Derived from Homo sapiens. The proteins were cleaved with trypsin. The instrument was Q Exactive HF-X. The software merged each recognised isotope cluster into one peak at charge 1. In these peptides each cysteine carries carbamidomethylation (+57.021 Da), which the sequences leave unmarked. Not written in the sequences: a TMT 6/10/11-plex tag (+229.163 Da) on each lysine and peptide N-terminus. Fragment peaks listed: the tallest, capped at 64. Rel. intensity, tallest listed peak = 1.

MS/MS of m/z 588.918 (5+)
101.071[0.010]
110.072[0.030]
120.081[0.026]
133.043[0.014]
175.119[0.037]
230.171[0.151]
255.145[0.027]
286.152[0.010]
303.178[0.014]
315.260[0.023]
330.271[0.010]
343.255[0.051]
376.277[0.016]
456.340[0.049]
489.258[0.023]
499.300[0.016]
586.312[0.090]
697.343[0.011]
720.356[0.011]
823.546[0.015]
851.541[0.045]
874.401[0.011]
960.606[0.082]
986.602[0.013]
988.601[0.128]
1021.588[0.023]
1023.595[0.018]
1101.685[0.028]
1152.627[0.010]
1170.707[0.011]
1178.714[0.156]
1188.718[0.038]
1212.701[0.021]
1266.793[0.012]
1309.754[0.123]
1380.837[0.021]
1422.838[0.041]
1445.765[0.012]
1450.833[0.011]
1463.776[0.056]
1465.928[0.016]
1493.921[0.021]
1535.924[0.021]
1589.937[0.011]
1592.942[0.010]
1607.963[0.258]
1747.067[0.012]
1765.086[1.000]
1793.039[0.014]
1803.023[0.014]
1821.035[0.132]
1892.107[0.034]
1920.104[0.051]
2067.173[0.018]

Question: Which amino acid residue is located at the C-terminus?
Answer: Arginine, R.

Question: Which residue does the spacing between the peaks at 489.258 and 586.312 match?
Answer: Measured gap 97.054 versus residue mass 97.053: a match to proline (P).

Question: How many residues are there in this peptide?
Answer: 17 amino acid residues.

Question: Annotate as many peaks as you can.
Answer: 175.12 is y1 +R, 303.18 is y2 +Q, 489.26 is y3 +W, 586.31 is y4 +P, 874.40 is y6 +CQ, 697.34 is y14^3+, 851.54 is b3 +KYT, 988.60 is b4 +H, 1101.69 is b5 +L, 1188.72 is b6 +S, 1463.78 is b8 +CD, 1821.04 is b9 +K, 1920.10 is b10 +V, 2067.17 is b11 +F, 286.15 is y2-17, 1170.71 is b6-18, 1445.77 is b8-18, 1803.02 is b9-18, 823.55 is a3, 960.61 is a4, 1793.04 is a9, 1892.11 is a10, 720.36 is int SCDK, 101.07 is imm. Q, 110.07 is imm. H, 120.08 is imm. F, 133.04 is imm. C(cam), 230.17 is cleaved tag

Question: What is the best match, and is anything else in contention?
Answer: KYTHLSCDKVFCQPWQR
Match confidence: 99%

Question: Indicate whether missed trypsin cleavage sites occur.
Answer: 2 missed, following K1 and K9.

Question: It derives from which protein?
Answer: Complement factor I (CFI, P05156), residues 37 to 53.

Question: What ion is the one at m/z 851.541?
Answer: The peak at m/z 851.541 is b3: the first 3 residues (KYT), charge 1+.

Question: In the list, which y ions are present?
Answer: y1, y2, y3, y4, y6 and y14.